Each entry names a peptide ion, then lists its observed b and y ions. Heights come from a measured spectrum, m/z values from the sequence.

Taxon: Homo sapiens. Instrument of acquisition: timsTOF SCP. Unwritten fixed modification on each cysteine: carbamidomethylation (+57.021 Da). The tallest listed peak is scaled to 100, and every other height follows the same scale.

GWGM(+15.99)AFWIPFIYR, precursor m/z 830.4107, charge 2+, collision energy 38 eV
* 666.270 / 88 <b6>
* 695.388 / 100 <y5>
* 808.472 / 92 <y6>
* 965.434 / 33 <b8>
* 994.551 / 89 <y7>
* 1141.619 / 72 <y8>

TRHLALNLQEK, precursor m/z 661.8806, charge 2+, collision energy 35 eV
* 404.214 / 70 <y3>
* 517.298 / 100 <y4>
* 579.336 / 54 <b5>
* 692.420 / 60 <b6>
* 806.463 / 60 <b7>
* 919.547 / 55 <b8>
* 1065.605 / 54 <y9>

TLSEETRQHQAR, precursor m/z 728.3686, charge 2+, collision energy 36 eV
* 374.215 / 57 <y3>
* 511.274 / 71 <y4>
* 639.332 / 57 <y5>
* 795.433 / 96 <y6>
* 817.405 / 57 <b7>
* 945.464 / 90 <b8>
* 1082.522 / 85 <b9>
* 1154.566 / 9 <y9>
* 1281.618 / 100 <b11>

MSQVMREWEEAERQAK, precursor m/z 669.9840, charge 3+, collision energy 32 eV
* 346.208 / 52 <y3>
* 347.138 / 57 <b3>
* 351.698 / 84 <y6²⁺>
* 416.220 / 36 <y7²⁺>
* 446.207 / 47 <b4>
* 502.310 / 78 <y4>
* 573.781 / 63 <y9²⁺>
* 631.352 / 26 <y5>
* 702.389 / 74 <y6>
* 716.352 / 89 <y11²⁺>
* 733.348 / 34 <b6>
* 753.821 / 62 <b12²⁺>
* 781.873 / 65 <y12²⁺>
* 831.407 / 61 <y13²⁺>
* 831.432 / 29 <y7>
* 862.391 / 42 <b7>
* 895.436 / 37 <y14²⁺>
* 931.420 / 30 <b15²⁺>
* 938.952 / 100 <y15²⁺>
* 960.474 / 38 <y8>
* 1048.470 / 35 <b8>

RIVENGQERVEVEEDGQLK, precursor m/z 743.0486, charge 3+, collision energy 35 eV
* 369.261 / 78 <b3>
* 445.277 / 45 <y4>
* 560.304 / 76 <y5>
* 715.860 / 76 <y12²⁺>
* 779.889 / 91 <y13²⁺>
* 797.426 / 8 <b7>
* 818.389 / 17 <y7>
* 834.421 / 73 <b14²⁺>
* 891.935 / 74 <b15²⁺>
* 917.457 / 22 <y8>
* 920.445 / 100 <b16²⁺>
* 984.474 / 70 <b17²⁺>
* 1036.019 / 62 <y18²⁺>
* 1041.016 / 59 <b18²⁺>
* 1046.500 / 18 <y9>

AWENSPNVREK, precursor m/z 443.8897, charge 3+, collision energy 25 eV
* 371.714 / 97 <y6²⁺>
* 415.230 / 97 <y7²⁺>
* 472.251 / 48 <y8²⁺>
* 527.757 / 68 <b9²⁺>
* 531.325 / 63 <y4>
* 536.773 / 98 <y9²⁺>
* 629.812 / 100 <y10²⁺>
* 645.368 / 71 <y5>
* 742.421 / 32 <y6>
* 829.453 / 20 <y7>
* 943.496 / 78 <y8>

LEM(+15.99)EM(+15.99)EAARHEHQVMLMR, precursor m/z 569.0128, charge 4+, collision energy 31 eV
* 243.134 / 59 <b2>
* 390.169 / 53 <b3>
* 419.243 / 45 <y3>
* 457.739 / 100 <y7²⁺>
* 522.260 / 52 <y8²⁺>
* 550.284 / 81 <y4>
* 590.789 / 50 <y9²⁺>
* 649.352 / 30 <y5>
* 668.840 / 39 <y10²⁺>
* 680.287 / 31 <b11²⁺>
* 704.358 / 62 <y11²⁺>
* 739.877 / 40 <y12²⁺>
* 777.411 / 29 <y6>
* 804.398 / 56 <y13²⁺>
* 877.916 / 63 <y14²⁺>
* 942.437 / 47 <y15²⁺>
* 1043.512 / 24 <y8>

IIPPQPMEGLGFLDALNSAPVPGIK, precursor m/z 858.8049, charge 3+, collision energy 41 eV
* 317.218 / 47 <y3>
* 414.271 / 63 <y4>
* 421.281 / 48 <b4>
* 498.298 / 93 <y10²⁺>
* 549.340 / 36 <b5>
* 610.392 / 100 <y6>
* 681.429 / 61 <y7>
* 768.461 / 37 <y8>
* 777.433 / 30 <b7>
* 882.504 / 53 <y9>
* 906.475 / 11 <b8>
* 963.497 / 28 <b9>
* 995.588 / 49 <y10>
* 1066.625 / 45 <y11>
* 1077.567 / 33 <y21²⁺>
* 1126.093 / 36 <y22²⁺>
* 1133.602 / 40 <b11>

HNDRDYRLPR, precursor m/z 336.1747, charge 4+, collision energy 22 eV
* 252.109 / 50 <b2>
* 262.122 / 61 <b4²⁺>
* 272.172 / 58 <y2>
* 319.636 / 70 <b5²⁺>
* 352.714 / 100 <y5²⁺>
* 385.256 / 72 <y3>
* 638.264 / 39 <b5>